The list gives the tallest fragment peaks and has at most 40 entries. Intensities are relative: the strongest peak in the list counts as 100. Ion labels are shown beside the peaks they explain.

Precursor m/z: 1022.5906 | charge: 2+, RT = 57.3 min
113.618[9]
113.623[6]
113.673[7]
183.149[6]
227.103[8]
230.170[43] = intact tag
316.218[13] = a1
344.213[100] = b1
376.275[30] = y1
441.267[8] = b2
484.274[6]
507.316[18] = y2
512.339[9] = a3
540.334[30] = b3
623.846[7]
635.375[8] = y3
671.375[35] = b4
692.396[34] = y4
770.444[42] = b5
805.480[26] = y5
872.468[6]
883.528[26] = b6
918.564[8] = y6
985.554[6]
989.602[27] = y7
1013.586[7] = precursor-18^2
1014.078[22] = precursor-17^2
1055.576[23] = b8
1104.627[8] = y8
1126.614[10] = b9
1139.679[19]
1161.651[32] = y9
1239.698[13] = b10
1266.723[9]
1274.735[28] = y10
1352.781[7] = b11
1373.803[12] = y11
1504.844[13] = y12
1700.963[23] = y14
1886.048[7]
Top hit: (+229.16)-NPVMVLGDAILGQMK(+229.16)
Conf.: very strong, 99%
Other candidates: none found
Modifications: a TMT 6/10/11-plex tag on the N-terminus and a TMT 6/10/11-plex tag on K15; Theoretical neutral mass: 2043.1626 Da; Bonds covered: 14 of 14; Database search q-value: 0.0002; Measured neutral mass: 2043.167 Da; Order not shown by the fragments: none

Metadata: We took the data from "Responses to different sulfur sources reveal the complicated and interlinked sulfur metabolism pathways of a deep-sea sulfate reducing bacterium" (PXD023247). In terms of species, the sample is from Oceanidesulfovibrio marinus. Recorded for this sample: run type: fraction series; strain: CS1; material: cells. Proteins were digested with trypsin. Fragmentation was carried out by HCD, with Q Exactive Plus as the instrument.